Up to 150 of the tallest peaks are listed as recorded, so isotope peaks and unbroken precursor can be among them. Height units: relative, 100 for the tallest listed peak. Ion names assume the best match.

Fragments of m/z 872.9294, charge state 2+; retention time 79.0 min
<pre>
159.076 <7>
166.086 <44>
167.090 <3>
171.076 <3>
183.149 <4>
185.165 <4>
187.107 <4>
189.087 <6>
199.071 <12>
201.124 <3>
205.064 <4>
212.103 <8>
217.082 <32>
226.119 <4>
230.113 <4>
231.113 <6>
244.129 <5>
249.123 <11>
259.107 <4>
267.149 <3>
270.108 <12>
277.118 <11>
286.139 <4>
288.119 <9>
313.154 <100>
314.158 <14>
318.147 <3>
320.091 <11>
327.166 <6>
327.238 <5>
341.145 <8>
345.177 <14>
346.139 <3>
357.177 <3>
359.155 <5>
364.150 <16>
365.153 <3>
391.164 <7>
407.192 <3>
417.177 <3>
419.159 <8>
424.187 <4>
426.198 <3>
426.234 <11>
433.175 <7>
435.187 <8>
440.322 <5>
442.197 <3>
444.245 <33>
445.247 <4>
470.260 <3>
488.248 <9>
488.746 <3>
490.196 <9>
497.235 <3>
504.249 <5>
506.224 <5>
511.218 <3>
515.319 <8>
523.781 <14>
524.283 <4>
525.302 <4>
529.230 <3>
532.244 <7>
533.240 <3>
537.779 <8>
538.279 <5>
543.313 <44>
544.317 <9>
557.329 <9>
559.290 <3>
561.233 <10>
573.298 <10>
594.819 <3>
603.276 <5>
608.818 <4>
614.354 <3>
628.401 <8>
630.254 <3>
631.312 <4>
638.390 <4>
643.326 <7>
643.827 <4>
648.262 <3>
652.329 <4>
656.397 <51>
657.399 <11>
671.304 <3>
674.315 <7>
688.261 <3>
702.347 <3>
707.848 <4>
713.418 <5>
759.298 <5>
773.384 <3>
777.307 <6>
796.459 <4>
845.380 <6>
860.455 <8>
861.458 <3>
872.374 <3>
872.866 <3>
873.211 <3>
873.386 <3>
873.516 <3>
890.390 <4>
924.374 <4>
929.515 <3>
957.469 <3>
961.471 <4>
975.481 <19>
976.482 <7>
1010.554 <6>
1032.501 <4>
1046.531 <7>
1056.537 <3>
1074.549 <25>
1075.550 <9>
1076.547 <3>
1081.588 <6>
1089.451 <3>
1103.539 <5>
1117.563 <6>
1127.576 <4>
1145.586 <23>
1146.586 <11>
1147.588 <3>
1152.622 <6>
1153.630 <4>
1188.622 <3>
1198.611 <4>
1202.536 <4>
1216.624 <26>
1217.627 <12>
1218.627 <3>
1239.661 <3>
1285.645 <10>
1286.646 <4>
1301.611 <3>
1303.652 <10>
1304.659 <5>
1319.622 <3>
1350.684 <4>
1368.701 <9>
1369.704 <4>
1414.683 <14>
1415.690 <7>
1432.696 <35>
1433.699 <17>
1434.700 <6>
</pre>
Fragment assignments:
y2: 313.154
b6: 656.397
y1: 166.086
b5: 543.313
b14: 1432.696
b4: 444.245
b2: 217.082
b12: 1216.624
b10: 1074.549
b11: 1145.586
b9: 975.481
b14 13C: 1433.699
SEF internal: 364.150
y2 13C: 314.158
b14-H2O: 1414.683
b3: 345.177
ASE-H2O internal: 270.108
b12 13C: 1217.627
b2-H2O: 199.071
GM(ox)D internal: 320.091
b4-H2O: 426.234
EF-CO internal: 249.123
b11 13C: 1146.586
b6 13C: 657.399
EF internal: 277.118
b13: 1303.652
b13-H2O: 1285.645
b11(2+): 573.298
b14-CH4SO: 1368.701
b5 13C: 544.317
b9(2+): 488.248
ASE internal: 288.119
b10 13C: 1075.550
GM(ox)DV internal: 419.159
ASEF internal: 435.187
AAS-H2O internal: 212.103
a6: 628.401
b10(2+): 537.779
b8: 860.455
a5: 515.319
IGM(ox)D internal: 433.175
AS internal: 159.076
b14-H2O 13C: 1415.690
b13-H2O(2+): 643.326
b9 13C: 976.482
b12-CH4SO: 1152.622
a2: 189.087
b11-CH4SO: 1081.588
b3-H2O: 327.166
b10-CH4SO: 1010.554
b14 13C2: 1434.700
DK internal: 244.129
AASE internal: 359.155
b13 13C: 1304.659
b10(2+) 13C: 538.279
b7: 713.418
KVVI internal: 440.322
KVV internal: 327.238
b14-H2O(2+): 707.848
b4 13C: 445.247
y11: 1202.536
GM(ox) internal: 205.064
b6-H2O: 638.390
b12(2+): 608.818
b13-H2O 13C: 1286.646
b13(2+): 652.329
b14-CH4SO 13C: 1369.704
DVA internal: 286.139
b5-H2O: 525.302
b8-CH4SO: 796.459
y3-H2O: 424.187
b12-CH4SO 13C: 1153.630
b12-H2O: 1198.611
AAS internal: 230.113
b13-H2O(2+) 13C: 643.827
EF-H2O internal: 259.107
b11-H2O: 1127.576
DVAA internal: 357.177
b12 13C2: 1218.627
y4: 529.230
y3: 442.197
y6: 671.304
SEF-H2O internal: 346.139
b10-H2O: 1056.537
b8 13C: 861.458
b13-CH4SO: 1239.661
b9-H2O: 957.469
SEF internal 13C: 365.153
b11 13C2: 1147.588
y4-H2O: 511.218
y1 13C: 167.090
y10: 1089.451
y12: 1301.611
b10 13C2: 1076.547
IGM(ox) internal: 318.147
a12: 1188.622
b9(2+) 13C: 488.746
Shortlist:
  TDKVVIGM(ox)DVAASEFF, probability 0.99
Modified residues: oxidation on M8
Cleavages seen: 14 of 15
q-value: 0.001

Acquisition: Source species: Homo sapiens. Experimental condition: strain: LP-1; material: cell line MHC class I immunopeptides; extract: sequential acetonitrile elution (mix). Enzyme: none (no digestion step). The measurements used Q Exactive as the mass spectrometer and HCD for fragmentation.